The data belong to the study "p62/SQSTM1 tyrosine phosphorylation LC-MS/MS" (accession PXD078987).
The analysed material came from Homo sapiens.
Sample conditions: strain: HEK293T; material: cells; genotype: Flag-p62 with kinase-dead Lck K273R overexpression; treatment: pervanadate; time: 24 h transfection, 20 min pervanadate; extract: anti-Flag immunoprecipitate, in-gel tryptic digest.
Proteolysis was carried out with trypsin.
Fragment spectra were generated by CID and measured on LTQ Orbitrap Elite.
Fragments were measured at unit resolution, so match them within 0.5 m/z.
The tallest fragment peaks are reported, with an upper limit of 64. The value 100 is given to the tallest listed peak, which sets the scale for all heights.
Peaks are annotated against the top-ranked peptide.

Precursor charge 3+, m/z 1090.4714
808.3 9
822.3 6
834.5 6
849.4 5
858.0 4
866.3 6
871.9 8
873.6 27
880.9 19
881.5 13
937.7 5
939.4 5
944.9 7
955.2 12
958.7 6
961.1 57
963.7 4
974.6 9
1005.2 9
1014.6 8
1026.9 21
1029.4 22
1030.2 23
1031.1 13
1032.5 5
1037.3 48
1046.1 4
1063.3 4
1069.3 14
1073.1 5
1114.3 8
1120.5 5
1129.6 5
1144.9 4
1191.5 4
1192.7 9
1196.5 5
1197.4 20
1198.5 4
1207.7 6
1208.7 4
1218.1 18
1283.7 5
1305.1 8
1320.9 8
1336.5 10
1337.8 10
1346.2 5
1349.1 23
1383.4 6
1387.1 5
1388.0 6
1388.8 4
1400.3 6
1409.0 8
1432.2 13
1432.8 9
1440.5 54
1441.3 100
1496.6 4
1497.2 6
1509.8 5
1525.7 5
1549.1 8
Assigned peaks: 834.5 -> y7; 880.9 -> y17²⁺; 944.9 -> y18²⁺; 961.1 -> y27³⁺; 1037.3 -> y20²⁺; 1191.5 -> y11; 1197.4 -> b11; 1198.5 -> b11 M+1; 1218.1 -> y23²⁺; 1305.1 -> y24²⁺; 1349.1 -> y25²⁺; 1440.5 -> y27²⁺
Sequence: SSSQPSSC[+71.0371]C[+57.0215]SDPSKP[+15.9949]GGNVEGATQSLAEQMR - 25%; SSSQPSSC[+71.0371]C[+57.0215]SDPSKPGGNVEGATQSLAEQM[+15.9949]R - 10%